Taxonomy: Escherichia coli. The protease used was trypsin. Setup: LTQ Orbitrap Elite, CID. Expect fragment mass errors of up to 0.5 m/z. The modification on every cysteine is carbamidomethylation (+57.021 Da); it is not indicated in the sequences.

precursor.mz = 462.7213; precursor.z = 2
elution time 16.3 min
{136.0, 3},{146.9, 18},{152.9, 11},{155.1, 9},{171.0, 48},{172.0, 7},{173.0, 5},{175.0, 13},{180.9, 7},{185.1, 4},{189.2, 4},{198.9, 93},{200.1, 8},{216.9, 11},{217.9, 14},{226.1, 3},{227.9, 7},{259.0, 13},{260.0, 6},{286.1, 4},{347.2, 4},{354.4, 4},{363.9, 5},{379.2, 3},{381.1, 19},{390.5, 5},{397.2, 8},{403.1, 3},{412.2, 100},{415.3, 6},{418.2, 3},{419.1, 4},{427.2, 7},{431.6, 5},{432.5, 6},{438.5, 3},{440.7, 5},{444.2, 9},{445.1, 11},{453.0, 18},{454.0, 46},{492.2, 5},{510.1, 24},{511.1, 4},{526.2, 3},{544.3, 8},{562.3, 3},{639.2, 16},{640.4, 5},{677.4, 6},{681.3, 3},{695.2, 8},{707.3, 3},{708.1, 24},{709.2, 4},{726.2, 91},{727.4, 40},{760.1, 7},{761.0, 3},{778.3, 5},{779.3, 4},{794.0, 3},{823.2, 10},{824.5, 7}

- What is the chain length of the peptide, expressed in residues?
  It contains 8 residues.

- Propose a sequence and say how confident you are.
  TPSEEYAK, probability 99%

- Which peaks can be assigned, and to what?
  136.0: imm Y, 146.9: y1+, 171.0: a2+, 180.9: b2-H2O+, 198.9: b2+, 217.9: y2+, 286.1: b3+, 381.1: y3+, 412.2: y7++, 454.0: parent-H2O++, 510.1: y4+, 511.1: y4+ isotope, 639.2: y5+, 707.3: b6+, 708.1: y6-H2O+, 726.2: y6+, 727.4: y6+ isotope, 760.1: b7-H2O+, 761.0: b7-H2O+ isotope, 778.3: b7+, 823.2: y7+

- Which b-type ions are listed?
  b2, b3, b6 and b7.

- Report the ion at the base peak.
  It is y7++ at m/z 412.2: the last 7 residues (PSEEYAK), charge 2+.

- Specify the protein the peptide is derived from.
  Glutamate--cysteine ligase (gshA, Q8X900), residues 269 to 276.

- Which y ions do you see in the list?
  y1, y2, y3, y4, y5, y6 and y7.